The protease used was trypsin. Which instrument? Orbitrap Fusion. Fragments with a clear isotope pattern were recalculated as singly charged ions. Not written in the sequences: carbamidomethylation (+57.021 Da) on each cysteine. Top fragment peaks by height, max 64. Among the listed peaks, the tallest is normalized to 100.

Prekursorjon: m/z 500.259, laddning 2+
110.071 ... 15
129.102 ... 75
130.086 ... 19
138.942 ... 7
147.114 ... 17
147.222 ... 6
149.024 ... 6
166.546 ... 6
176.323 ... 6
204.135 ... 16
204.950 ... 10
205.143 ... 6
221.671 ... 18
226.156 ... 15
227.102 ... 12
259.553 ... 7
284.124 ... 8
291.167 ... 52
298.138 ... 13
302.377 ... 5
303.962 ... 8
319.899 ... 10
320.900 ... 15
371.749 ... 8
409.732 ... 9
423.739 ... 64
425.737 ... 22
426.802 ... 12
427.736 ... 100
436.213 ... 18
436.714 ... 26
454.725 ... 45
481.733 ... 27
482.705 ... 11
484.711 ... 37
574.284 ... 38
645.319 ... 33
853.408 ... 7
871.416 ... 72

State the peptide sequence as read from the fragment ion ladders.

The precursor, m/z 500.259 with charge state 2+, has neutral mass 998.503 Da.

y ladder (C-terminus first), start = water + proton (19.018):
y1 147.114: +128.096 = K
y2 204.135: +57.021 = G
y3 291.167: +87.032 = S
y? 574.284: +283.117 = a gap that may be P + W (this step gives no order)
y? 645.319: +71.035 = A
y? 871.416: +226.097 = a gap that may be E + P (this step gives no order)
Delta (MH+ - last y): 128.09 = K

From the N-terminus, the b series, with one proton (1.007) as its origin:
b2 226.156: +225.149 = a gap that may be K + P (this step gives no order)
b? 853.408: +627.252 = an unresolved gap
Final b -> MH+ less water: 128.09 = K

b 226.156 plus y 871.416 differs from the neutral mass plus two protons by 97.05 = P
b 226.156 plus y 645.319 differs from the neutral mass plus two protons by 129.04 = E

Together the steps give KPEA(283.117 Da)SGK, with each open stretch written as its mass.

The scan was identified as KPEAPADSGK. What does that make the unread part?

283.117 Da is PAD, whose residues add up to 283.117.
Peptide mass: 998.503 Da (calculated).

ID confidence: 99%
Peak identities: 129.102 y1-H2O; 130.086 y1-NH3; 147.114 y1; 204.135 y2; 226.156 b2; 284.124 internal-PAD; 291.167 y3; 298.138 internal-PEA; 436.213 y9^2; 574.284 y6; 645.319 y7; 853.408 b9; 871.416 y9